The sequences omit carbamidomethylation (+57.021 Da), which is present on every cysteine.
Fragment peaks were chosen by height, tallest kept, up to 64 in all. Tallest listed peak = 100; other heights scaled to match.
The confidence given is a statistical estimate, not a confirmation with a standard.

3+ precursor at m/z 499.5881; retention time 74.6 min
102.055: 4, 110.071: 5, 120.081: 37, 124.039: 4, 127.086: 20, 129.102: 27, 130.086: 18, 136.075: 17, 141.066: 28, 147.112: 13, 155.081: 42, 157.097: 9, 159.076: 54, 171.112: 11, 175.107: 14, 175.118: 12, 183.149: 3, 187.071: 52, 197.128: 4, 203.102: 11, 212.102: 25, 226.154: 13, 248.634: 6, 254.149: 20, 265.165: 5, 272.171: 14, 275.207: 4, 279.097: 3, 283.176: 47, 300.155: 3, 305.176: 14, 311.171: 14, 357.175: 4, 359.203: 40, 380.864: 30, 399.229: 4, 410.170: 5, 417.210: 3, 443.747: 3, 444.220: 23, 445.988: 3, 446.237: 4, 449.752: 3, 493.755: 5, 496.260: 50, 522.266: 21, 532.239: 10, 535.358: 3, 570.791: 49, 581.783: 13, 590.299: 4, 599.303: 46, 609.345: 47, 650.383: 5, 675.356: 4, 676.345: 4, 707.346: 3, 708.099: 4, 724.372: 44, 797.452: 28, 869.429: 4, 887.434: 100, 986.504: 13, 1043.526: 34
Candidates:
  GEIGPGVYDIHSPR [99%]
Molecular formula: C66H101N19O21; Matched intensity: 73%; Precursor neutral mass: 1495.742 Da
Marked peaks: {"175.118": "y1", "272.171": "y2", "359.203": "y3", "496.260": "y4", "248.634": "y4++", "609.345": "y5", "305.176": "y5++", "724.372": "y6", "887.434": "y7", "444.220": "y7++", "986.504": "y8", "493.755": "y8++", "1043.526": "y9", "522.266": "y9++", "570.791": "y10++", "599.303": "y11++", "187.071": "b2", "300.155": "b3", "357.175": "b4", "707.346": "y6-NH3", "869.429": "y7-H2O", "590.299": "y11-H2O++", "159.076": "a2", "127.086": "int GP-CO", "129.102": "int GV-CO", "155.081": "int GP", "157.097": "int GV", "171.112": "int IG", "212.102": "int GPG", "254.149": "int PGV", "279.097": "int YD", "311.171": "int GPGV", "417.210": "int PGVY", "532.239": "int PGVYD", "102.055": "immonium E", "110.071": "immonium H", "136.075": "immonium Y"}

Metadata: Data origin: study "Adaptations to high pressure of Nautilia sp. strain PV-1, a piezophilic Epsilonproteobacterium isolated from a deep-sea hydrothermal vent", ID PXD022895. Species of origin: Nautilia sp. PV-1. Cells lysed in Laemmli buffer with sonication and urea, SDS-PAGE gel bands trypsin-digested, peptides desalted on a precolumn and separated on a 75 µm nano column; label-free spectral counting on Q Exactive HF with nanoelectrospray. Sample details: strain: PV-1; material: cells; genome: NZ_CP026530. Cleaved with trypsin. MS instrument: Q Exactive HF.